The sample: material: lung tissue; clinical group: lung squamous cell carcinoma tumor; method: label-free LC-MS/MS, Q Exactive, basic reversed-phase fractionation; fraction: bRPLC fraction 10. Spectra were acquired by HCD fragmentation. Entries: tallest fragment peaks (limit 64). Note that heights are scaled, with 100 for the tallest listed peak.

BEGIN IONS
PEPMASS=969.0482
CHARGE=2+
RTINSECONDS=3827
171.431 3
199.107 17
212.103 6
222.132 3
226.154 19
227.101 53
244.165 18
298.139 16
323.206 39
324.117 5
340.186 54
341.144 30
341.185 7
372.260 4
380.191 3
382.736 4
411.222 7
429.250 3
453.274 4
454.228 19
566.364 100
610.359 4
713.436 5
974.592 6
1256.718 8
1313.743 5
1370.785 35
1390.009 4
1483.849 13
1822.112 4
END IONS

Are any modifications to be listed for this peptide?
Yes, the peptide is modified: carbamylation on the N-terminus.

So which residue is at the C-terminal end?
K (lysine).

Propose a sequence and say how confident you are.
[+43.0058]-APELLGGPSVFLFPPKPK - secure, 99%

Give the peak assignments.
244.165 -> y(2) +PK, 372.260 -> y(3) +K, 566.364 -> y(5) +PP, 713.436 -> y(6) +F, 1256.718 -> y(11), 1313.743 -> y(12) +G, 1370.785 -> y(13) +G, 1483.849 -> y(14) +L, 212.103 -> b(2) +[+43.0058]-AP, 341.144 -> b(3) +E, 454.228 -> b(4) +L, 226.154 -> y(2)-H2O, 199.107 -> PE-CO internal, 227.101 -> PE internal, 323.206 -> PPK internal, 340.186 -> PEL internal

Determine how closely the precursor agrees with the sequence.
A theoretical m/z of 969.0484 puts the error at -0.2 ppm.

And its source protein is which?
Immunoglobulin gamma-1 heavy chain (P0DOX5), residues 233 to 250 (other genes whose proteins hold it: 2).

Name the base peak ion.
At m/z 566.364: y(5), corresponding to the last 5 residues (PPKPK), charge 1+.